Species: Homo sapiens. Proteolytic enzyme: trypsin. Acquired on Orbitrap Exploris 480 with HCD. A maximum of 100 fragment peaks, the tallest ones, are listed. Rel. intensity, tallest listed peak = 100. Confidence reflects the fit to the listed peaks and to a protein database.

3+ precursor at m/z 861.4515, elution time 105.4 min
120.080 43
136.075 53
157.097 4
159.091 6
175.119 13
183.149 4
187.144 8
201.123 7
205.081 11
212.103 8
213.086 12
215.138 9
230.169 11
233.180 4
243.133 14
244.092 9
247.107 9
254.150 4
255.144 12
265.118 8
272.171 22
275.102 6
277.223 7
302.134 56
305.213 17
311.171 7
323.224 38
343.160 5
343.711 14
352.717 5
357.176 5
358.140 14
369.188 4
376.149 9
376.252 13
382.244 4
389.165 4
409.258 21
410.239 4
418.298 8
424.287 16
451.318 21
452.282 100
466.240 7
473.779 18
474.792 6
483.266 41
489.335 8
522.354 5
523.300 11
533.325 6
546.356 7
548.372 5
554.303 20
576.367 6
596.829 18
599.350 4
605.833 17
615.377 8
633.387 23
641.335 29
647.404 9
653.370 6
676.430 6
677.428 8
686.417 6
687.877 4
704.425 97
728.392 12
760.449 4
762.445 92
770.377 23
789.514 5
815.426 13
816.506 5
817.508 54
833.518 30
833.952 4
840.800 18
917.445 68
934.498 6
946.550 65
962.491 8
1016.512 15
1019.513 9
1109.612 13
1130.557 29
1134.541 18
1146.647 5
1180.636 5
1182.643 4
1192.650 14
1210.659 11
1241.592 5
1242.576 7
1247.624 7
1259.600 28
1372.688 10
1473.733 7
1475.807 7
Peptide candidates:
* [TMTpro]-ALGSAIEYTIENVFESAPNPR | near certain, 99%
Formula: C109[13C]7H181N27[15N]2O37 | Monoisotopic mass: 2581.3349 Da | Error: -0.9 ppm | Bonds covered: 19 of 20 | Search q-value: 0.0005 | From protein: Collagen alpha-3(VI) chain (COL6A3, P12111) | Protein's organism: Homo sapiens | Measured neutral mass: 2581.333 Da | Order not fixed by the main ion series: P18-N19
Peak annotations: imm. F = 120.080, imm. Y = 136.075, y1 = 175.119, int(TI-CO) = 187.144, int(PN) = 212.103, int(TI) = 215.138, int(IE) = 243.133, int(EN) = 244.092, int(YT-H2O) = 247.107, y2-NH3 = 255.144, int(YT) = 265.118, y2 = 272.171, tag ion = 305.213, int(ENV) = 343.160, int(IEN) = 357.176, y3-NH3 = 369.188, b1 = 376.252, y4-NH3 = 466.240, y4 = 483.266, b2 = 489.335, b3 = 546.356, y5 = 554.303, b4-H2O = 615.377, b4 = 633.387, y6 = 641.335, a5 = 676.430, b5-H2O = 686.417, b5 = 704.425, y7 = 770.377, a6 = 789.514, b6 = 817.508, y8 = 917.445, b7 = 946.550, y9 = 1016.512, b8 = 1109.612, y10 = 1130.557, b9-H2O = 1192.650, b9 = 1210.659, y11-H2O = 1241.592, y11-NH3 = 1242.576, y11 = 1259.600, y12 = 1372.688, y13 = 1473.733